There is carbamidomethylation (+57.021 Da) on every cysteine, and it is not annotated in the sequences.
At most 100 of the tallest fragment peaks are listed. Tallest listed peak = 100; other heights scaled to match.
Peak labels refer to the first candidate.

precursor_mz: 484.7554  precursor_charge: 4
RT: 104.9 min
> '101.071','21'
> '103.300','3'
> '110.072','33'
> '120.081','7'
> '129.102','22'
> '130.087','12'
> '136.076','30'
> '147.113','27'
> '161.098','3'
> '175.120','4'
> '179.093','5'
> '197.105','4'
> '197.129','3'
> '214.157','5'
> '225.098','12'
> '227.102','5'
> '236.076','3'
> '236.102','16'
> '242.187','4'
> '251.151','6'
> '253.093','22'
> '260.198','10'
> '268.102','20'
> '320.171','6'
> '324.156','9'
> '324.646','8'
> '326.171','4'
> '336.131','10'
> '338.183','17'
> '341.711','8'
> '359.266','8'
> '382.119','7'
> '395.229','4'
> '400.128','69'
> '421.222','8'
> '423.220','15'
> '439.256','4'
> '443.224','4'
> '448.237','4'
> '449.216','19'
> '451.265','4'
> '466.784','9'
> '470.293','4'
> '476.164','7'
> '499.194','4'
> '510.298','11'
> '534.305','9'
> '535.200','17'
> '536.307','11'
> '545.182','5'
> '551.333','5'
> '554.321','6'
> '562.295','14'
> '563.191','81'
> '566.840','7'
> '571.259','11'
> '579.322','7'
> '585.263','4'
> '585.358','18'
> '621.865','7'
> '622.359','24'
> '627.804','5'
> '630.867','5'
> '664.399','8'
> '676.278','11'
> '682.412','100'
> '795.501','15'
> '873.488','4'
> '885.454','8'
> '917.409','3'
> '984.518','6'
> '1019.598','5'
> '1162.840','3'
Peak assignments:
- y6, 682.412
- b4, 563.191
- b3, 400.128
- immonium H, 110.072
- immonium Y, 136.076
- y1, 147.113
- y11-NH3^2+, 622.359
- y1-H2O, 129.102
- b2, 253.093
- immonium Q, 101.071
- y5, 585.358
- a4, 535.200
- internal-LSH, 338.183
- y7, 795.501
- a2, 225.098
- y1-NH3, 130.087
- y9^2+, 510.298
- internal-PPEVL, 536.307
- b5, 676.278
- b9^2+, 571.259
- b3-CH4SO, 336.131
- y2, 260.198
- internal-PPE, 324.156
- y8^2+, 466.784
- y3, 359.266
- y6-H2O, 664.399
- y6^2+, 341.711
- y11-H2O^2+, 621.865
- y10^2+, 566.840
- b3-H2O, 382.119
- internal-HL, 251.151
- internal-LSH-H2O, 320.171
- y9, 1019.598
- b4-H2O, 545.182
- b10^2+, 627.804
- internal-PE, 227.102
- y11^2+, 630.867
- internal-LSHL, 451.265
- internal-PEV, 326.171
- b4-CH4SO, 499.194
- internal-PEVL, 439.256
- y4-H2O, 470.293
- y2-H2O, 242.187
- b7, 917.409
Leading candidate: DHM(ox)YLQLSHLPPEVLK - 99%
Modified residues: oxidation on M3; Theoretical neutral mass: 1934.9924 Da; Precursor error: +0.0 ppm; Organism: Saccharomyces cerevisiae; Observed mass: 1934.992 Da; Stretches of unproven order: D1-H2, P12-E13

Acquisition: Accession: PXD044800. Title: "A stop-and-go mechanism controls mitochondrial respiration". Sample from Saccharomyces cerevisiae. Sample conditions: material: mitochondria. Digest: trypsin. The mass spectrometer used for acquisition was Orbitrap Exploris 480.